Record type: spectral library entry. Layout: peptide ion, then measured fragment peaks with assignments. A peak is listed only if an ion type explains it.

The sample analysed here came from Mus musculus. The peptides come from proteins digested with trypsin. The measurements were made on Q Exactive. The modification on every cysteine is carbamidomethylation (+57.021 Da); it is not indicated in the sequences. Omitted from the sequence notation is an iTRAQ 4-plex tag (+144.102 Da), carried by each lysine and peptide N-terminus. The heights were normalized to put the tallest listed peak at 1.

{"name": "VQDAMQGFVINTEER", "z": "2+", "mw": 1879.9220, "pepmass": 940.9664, "mz_array": [120.08,145.11,158.09,175.12,205.10,216.10,216.18,228.13,244.09,244.18,287.13,304.16,315.13,333.15,344.24,372.24,415.20,432.22,487.26,534.25,558.30,631.27,648.29,689.34,761.37,817.40,860.45,874.42,993.49,1007.52,1021.49,1064.54,1175.56,1192.59,1323.63,1394.67,1509.70,1620.74,1637.76], "intensity_array": [0.12,0.57,0.13,0.51,0.05,0.09,0.16,0.06,0.08,0.25,0.08,0.38,0.09,0.06,0.05,0.15,0.07,0.06,1.00,0.06,0.64,0.11,0.14,0.15,0.12,0.08,0.11,0.17,0.05,0.10,0.05,0.35,0.10,0.17,0.16,0.29,0.11,0.07,0.09], "ann": ["imm. F","whole tag","y1-NH3","y1","int. GF","int. NT","a1","int. IN","int. QD","b1","y2-NH3","y2","int. QDA","int. QGF","a2","b2","y3-H2O","int. QGFV","b3","y4","b4","y5-NH3","y5","b5","y6","b6","y7","b7","a8","y8","b8","y9","y10-NH3","y10","y11","y12","y13","y14-NH3","y14"]}
Probability: 0.99

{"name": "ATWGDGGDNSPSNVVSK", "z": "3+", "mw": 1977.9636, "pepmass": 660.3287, "mz_array": [145.11,157.10,185.09,202.08,216.15,230.08,281.12,291.21,299.14,317.19,360.24,378.25,398.20,475.28,477.32,503.27,560.30,576.38,675.32,690.43,732.34,777.46,789.36,857.49,874.51,904.39,1018.43,1087.46,1105.47], "intensity_array": [0.35,0.08,0.10,0.11,0.10,0.10,0.09,0.87,0.19,0.17,0.13,1.00,0.14,0.13,0.97,0.16,0.12,0.21,0.42,0.15,0.11,0.19,0.13,0.07,0.31,0.36,0.19,0.10,0.13], "ann": ["whole tag","int. SP-CO","int. SP","int. NS","b1","int. DN","int. NSP-H2O","y1","int. NSP","b2","y2-H2O","y2","int. PSNV","a3","y3","b3","b4","y4","b5","y5","b6","y6","b7","y7-NH3","y7","b8","b9","b10-H2O","b10"]}
Probability: 0.99

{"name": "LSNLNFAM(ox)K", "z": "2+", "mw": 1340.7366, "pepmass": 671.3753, "mz_array": [120.08,145.11,230.20,258.19,291.21,345.23,374.25,445.29,459.27,544.36,572.35,592.36,639.38,686.40,706.40,819.48,833.47,1020.56], "intensity_array": [0.18,0.63,0.13,0.19,1.00,0.10,0.39,0.27,0.31,0.12,0.25,0.18,0.25,0.21,0.24,0.11,0.11,0.21], "ann": ["imm. F","whole tag","a1","b1","y1","b2","y2-CH4SO","y3-CH4SO","b3","a4","b4","y4-CH4SO","prec-CH4SO++","b5","y5-CH4SO","y6-CH4SO","b6","y8-CH4SO"]}
Probability: 0.99

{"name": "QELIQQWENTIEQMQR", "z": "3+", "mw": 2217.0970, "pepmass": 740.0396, "mz_array": [101.07,104.05,145.11,159.09,175.12,216.10,243.13,273.17,286.15,303.18,402.21,434.22,487.30,515.29,562.28,600.39,628.38,691.32,756.44,804.40,884.50,905.45,1002.47,1019.49,1130.52,1131.51,1148.54], "intensity_array": [0.18,0.07,0.15,0.74,0.35,0.09,0.07,0.11,0.08,0.08,0.38,0.10,0.10,1.00,0.22,0.07,0.61,0.43,0.36,0.24,0.28,0.15,0.14,0.32,0.08,0.08,0.18], "ann": ["imm. Q","imm. M","whole tag","imm. W","y1","int. NT","int. EL","b1","y2-NH3","y2","b2","y3","a3","b3","y4","a4","b4","y5","b5","y6","b6","y7","y8-NH3","y8","y9-H2O","y9-NH3","y9"]}
Probability: 0.99

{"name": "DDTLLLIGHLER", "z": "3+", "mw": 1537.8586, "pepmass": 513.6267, "mz_array": [102.06,110.07,145.11,167.09,175.12,195.09,251.15,277.66,304.16,306.17,308.17,362.71,375.16,400.22,417.25,421.26,437.21,458.20,476.21,537.28,554.30,561.30,571.28,589.30,594.30,611.33,674.39,702.38,707.39,724.41,815.47,837.49,950.58], "intensity_array": [0.04,0.17,0.07,0.04,0.30,0.14,0.07,0.19,0.10,0.13,0.21,0.05,0.18,0.03,0.23,0.04,0.06,0.22,0.39,0.04,0.21,0.19,0.24,0.95,0.08,1.00,0.08,0.69,0.04,0.61,0.10,0.26,0.06], "ann": ["imm. E","imm. H","whole tag","int. GH-CO","y1","int. GH","int. HL","y4++","y2","y5++","int. IGH","y6++","b2","y3-NH3","y3","int. LIGH","int. GHLE","b3-H2O","b3","y4-NH3","y4","a4","b4-H2O","b4","y5-NH3","y5","a5","b5","y6-NH3","y6","b6","y7","y8"]}
Probability: 0.99

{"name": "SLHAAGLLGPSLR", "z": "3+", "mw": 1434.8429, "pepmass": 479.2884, "mz_array": [110.07,145.11,158.09,175.12,232.14,241.65,277.16,312.68,341.19,345.23,375.23,454.29,472.29,482.28,512.28,529.31,553.32,642.39,681.38,812.50,883.54], "intensity_array": [0.79,0.34,0.18,0.95,0.14,0.94,0.57,0.29,0.78,0.45,0.12,0.21,0.27,0.49,0.17,1.00,0.17,0.58,0.34,0.30,0.13], "ann": ["imm. H","whole tag","y1-NH3","y1","b1","b3++","b4++","b5++","b6++","b2","y3","a3","y4","b3","y5-NH3","y5","b4","y6","b6","y8","y9"]}
Probability: 0.99